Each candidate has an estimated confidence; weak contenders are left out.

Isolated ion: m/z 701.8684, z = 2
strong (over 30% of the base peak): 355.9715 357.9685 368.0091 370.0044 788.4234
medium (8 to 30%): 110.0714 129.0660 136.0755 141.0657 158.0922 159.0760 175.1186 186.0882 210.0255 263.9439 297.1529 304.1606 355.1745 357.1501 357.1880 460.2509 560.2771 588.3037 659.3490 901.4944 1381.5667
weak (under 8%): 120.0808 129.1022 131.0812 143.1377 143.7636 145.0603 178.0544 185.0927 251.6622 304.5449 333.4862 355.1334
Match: GAGTNTISIQGVER, 99%
Elemental formula: C57H99N19O22 | Calculated monoisotopic mass: 1401.7212 Da | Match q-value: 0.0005 | Source protein: UDP-N-acetylglucosamine 1-carboxyvinyltransferase (murA, Q31QC2) | Measured neutral mass: 1401.722 Da | Residues the ladder does not order: G1-A2, T4-T6, S8-I9, G11-V12
Peak labels: 175.1186 y1 +R, 304.1606 y2 +E, 460.2509 y4 +GV, 588.3037 y5 +Q, 788.4234 y7 +SI, 901.4944 y8 +I, 129.0660 b2 +GA, 186.0882 b3 +G, 158.0922 a3

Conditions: The sample is from Synechococcus elongatus PCC 7942 = FACHB-805. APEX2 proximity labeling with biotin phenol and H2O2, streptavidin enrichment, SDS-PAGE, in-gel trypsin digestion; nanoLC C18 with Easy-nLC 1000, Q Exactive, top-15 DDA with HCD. Conditions of this sample: strain: PCC 7942; material: cells; genotype: sucrose export strain (CscB-SPS); extract: streptavidin-enriched biotinylated proteins; comparison: NblS-APEX2 bait versus parent strain without fusion. Peptides were generated by digestion with trypsin. Note that the instrument was Q Exactive. Fragments with a clear isotope pattern were recalculated as singly charged ions.